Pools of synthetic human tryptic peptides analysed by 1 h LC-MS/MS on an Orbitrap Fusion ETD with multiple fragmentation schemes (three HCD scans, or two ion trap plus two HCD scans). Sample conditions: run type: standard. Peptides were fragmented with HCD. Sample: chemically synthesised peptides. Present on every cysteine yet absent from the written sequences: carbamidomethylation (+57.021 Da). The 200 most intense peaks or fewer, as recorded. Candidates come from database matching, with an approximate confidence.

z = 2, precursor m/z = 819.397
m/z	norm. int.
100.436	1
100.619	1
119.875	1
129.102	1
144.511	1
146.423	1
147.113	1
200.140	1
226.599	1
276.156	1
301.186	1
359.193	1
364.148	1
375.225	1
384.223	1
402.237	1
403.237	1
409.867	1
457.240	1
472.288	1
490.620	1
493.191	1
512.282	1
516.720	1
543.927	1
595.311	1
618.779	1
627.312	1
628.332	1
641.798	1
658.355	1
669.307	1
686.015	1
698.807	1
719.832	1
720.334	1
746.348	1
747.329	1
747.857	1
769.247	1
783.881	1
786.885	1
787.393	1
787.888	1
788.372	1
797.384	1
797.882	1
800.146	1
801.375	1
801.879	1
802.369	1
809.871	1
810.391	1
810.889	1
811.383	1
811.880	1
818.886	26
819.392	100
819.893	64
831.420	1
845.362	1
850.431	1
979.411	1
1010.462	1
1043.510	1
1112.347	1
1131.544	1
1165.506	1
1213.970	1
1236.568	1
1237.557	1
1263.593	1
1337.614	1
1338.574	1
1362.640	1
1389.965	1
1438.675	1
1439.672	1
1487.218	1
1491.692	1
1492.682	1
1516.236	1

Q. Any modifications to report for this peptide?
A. No, none.

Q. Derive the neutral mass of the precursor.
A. The calculation (m/z − 1.00728) × 2 returns 1636.779 Da.

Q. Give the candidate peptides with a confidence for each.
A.
#1 AKTTPECGPTGYVEK (prob. 0.99)

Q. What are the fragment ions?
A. prec-H2O 2+ (810.391); prec-H2O 2+ isotope (810.889); y11 (1236.568); b4 (402.237); y13 (1438.675); b2 (200.140); y11 2+ (618.779); y9 (1010.462); y13 isotope (1439.672); y12 (1337.614); y2 (276.156); b4-H2O (384.223); b6 (628.332); b3 (301.186); b14 (1491.692); y1-H2O (129.102); b7 (788.372); y1 (147.113); b13 (1362.640); y5 (595.311); y12 2+ (669.307); b4 isotope (403.237); y8 (850.431); b12 (1263.593); y13 2+ (719.832); y14 2+ (783.881); y13 2+ isotope (720.334); b14 2+ (746.348); y3 (375.225)

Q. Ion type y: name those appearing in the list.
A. y1, y2, y3, y5, y8, y9, y11, y12, y13 and y14.

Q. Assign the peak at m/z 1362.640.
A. It is b13 at m/z 1362.640: the first 13 residues (AKTTPECGPTGYV), charge 1+.

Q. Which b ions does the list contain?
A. b2, b3, b4, b6, b7, b12, b13 and b14.